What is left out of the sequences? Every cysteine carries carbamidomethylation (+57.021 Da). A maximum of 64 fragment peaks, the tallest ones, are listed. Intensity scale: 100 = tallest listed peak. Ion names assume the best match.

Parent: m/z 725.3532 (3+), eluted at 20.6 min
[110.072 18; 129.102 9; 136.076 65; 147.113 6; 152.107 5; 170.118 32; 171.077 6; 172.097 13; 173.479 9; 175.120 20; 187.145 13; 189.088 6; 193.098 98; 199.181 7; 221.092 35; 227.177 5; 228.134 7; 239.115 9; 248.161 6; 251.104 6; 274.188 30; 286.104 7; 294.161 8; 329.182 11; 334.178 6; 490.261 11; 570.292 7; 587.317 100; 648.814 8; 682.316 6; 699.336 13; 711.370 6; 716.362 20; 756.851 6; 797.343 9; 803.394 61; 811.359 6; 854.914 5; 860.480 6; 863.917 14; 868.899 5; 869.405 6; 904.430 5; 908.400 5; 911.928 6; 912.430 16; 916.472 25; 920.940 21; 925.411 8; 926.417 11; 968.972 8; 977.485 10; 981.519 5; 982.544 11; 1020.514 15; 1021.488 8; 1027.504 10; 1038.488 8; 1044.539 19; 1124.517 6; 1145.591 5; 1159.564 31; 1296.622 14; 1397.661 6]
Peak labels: 175.120: y1 +R, 274.188: y2 +V, 490.261: y4 +SE, 587.317: y5 +P, 294.161: y5(2+), 716.362: y6 +E, 803.394: y7 +S, 916.472: y8 +L, 1044.539: y9 +Q, 1159.564: y10 +D, 1296.622: y11 +H, 648.814: y11(2+), 1397.661: y12 +T, 699.336: y12(2+), 756.851: y13(2+) +D, 863.917: y14(2+) +K[hydroxyisobutyryl], 920.940: y15(2+) +N, 977.485: y16(2+) +L, 221.092: b2 +GY, 334.178: b3 +L, 570.292: y5-NH3, 1027.504: y9-NH3, 854.914: y14-H2O(2+), 911.928: y15-H2O(2+), 912.430: y15-NH3(2+), 968.972: y16-NH3(2+), 193.098: a2, 228.134: internal LN, 239.115: internal TH, 329.182: internal NK[hydroxyisobutyryl], 110.072: imm. H, 136.076: imm. Y
Peptide: GYLNK[hydroxyisobutyryl]DTHDQLSEPSEVR [90%]
Modifications: hydroxyisobutyrylation on K5
Intensity explained: 73%
Bond coverage: 15 of 17
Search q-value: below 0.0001
Organism: Mus musculus
Measured neutral mass: 2173.038 Da

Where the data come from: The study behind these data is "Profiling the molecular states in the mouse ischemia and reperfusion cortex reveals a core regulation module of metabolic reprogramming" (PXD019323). organism=Mus musculus. Protein digestion was performed with trypsin. The instrument was Q Exactive Plus, and the fragmentation method was HCD.